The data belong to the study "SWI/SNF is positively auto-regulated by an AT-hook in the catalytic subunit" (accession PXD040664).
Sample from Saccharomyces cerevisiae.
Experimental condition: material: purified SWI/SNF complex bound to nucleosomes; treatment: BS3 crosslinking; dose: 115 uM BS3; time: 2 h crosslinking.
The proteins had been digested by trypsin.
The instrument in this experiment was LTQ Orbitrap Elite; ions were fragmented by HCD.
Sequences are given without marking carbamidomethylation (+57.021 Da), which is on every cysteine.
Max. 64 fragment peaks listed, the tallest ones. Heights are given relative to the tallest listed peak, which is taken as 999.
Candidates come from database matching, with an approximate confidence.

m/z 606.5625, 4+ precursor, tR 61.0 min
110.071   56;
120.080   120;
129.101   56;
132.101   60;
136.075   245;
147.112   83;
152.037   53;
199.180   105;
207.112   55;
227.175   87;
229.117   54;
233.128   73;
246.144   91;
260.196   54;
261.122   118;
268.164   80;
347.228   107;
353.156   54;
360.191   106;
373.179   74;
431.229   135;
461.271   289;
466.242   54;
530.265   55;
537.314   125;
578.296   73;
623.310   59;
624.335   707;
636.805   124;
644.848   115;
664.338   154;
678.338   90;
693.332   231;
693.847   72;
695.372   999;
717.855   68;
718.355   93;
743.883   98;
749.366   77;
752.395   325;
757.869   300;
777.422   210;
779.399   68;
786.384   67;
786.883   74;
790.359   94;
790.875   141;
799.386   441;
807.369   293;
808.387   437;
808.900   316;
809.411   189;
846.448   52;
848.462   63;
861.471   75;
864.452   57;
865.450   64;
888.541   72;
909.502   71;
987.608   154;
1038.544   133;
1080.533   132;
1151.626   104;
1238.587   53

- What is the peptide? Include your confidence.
  YPVAFDNINTHIETLAYNSLK
ID confidence: fairly high, 95%
Other candidates: nothing close

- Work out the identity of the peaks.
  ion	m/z
immonium H	110.071
immonium F	120.080
y1-18	129.101
immonium Y	136.075
y1	147.112
a2	233.128
y2	260.196
b2	261.122
internal PVA	268.164
y3	347.228
internal NTH	353.156
b3	360.191
b4	431.229
y4	461.271
internal INTH	466.242
b5	578.296
y5	624.335
b11^2	636.805
y11^2	644.848
y6-17	678.338
b6	693.332
y6	695.372
y13-17^2	743.883
y13^2	752.395
b13^2	757.869
b14-18^2	799.386
b7	807.369
b14^2	808.387
y8	909.502
y9	1038.544
y10	1151.626

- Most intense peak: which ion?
  Assignment for m/z 695.372: y6, i.e. the last 6 residues (AYNSLK), charge 1+.